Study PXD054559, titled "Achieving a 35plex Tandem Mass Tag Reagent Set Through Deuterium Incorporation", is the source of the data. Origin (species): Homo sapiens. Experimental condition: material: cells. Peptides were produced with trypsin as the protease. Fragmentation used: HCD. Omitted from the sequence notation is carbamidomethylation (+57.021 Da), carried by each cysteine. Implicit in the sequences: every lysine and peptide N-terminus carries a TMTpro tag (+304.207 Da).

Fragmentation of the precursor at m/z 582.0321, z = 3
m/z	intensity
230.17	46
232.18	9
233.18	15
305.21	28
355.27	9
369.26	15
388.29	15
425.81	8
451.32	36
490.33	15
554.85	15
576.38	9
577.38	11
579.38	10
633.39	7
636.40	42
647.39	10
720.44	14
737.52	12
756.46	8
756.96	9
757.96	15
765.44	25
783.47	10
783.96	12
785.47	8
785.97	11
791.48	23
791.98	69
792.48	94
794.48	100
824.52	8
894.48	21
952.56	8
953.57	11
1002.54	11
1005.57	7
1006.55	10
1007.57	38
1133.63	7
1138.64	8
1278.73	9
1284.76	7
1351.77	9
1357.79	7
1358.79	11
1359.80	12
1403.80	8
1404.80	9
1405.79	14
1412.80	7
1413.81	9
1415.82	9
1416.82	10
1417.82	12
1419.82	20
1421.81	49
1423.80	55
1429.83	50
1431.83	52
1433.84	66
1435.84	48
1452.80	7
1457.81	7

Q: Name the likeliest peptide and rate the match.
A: KLEEGQK, probability 0.85; else KIEEGQK, probability 0.10
Leucine and isoleucine cannot be told apart here.

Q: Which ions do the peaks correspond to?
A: 305.21 cleaved tag, 369.26 b1++, 425.81 b2++, 451.32 y1+, 490.33 b3++, 554.85 b4++, 579.38 y2+, 636.40 y3+, 647.39 b6++, 737.52 b1+, 765.44 y4+, 894.48 y5+, 1007.57 y6+

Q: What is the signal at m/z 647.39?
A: The ion b6++ accounts for m/z 647.39: the first 6 residues (KLEEGQ), charge 2+.